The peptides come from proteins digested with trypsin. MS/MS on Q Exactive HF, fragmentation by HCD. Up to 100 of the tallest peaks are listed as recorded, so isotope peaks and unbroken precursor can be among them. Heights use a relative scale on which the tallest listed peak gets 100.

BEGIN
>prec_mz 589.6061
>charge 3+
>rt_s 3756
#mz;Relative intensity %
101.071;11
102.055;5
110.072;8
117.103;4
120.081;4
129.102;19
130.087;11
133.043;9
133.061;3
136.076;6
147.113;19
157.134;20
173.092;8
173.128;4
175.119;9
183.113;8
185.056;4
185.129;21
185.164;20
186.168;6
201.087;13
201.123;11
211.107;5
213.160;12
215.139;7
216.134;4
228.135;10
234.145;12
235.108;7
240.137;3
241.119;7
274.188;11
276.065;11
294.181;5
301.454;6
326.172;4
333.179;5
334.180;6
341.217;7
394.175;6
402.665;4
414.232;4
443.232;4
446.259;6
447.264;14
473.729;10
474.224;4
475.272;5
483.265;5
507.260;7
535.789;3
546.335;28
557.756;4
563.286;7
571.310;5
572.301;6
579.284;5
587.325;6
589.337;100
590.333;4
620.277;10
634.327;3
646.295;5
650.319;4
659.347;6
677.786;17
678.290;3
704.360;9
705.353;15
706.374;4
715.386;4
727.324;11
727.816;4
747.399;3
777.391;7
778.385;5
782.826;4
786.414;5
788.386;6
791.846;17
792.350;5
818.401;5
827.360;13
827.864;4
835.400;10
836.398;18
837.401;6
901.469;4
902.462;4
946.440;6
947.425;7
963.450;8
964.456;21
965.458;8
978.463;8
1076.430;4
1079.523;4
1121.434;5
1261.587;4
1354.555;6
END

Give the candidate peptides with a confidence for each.
IAEVDC(cam)TAERDLC(cam)SK (prob. 99%)

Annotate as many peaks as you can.
imm(E) 102.055 | y1-H2O 129.102 | y1-NH3 130.087 | imm(C(cam)) 133.043 | y1 147.113 | a2 157.134 | b2 185.129 | y2-H2O 216.134 | y2 234.145 | y3 394.175 | y4 507.260 | y10^2+ 620.277 | y11^2+ 677.786 | y11^2+ iso1 678.290 | y12^2+ 727.324 | y13^2+ 791.846 | y13^2+ iso1 792.350 | y14^2+ 827.360 | y14^2+ iso1 827.864 | y8 978.463 | y9 1079.523 | y11 1354.555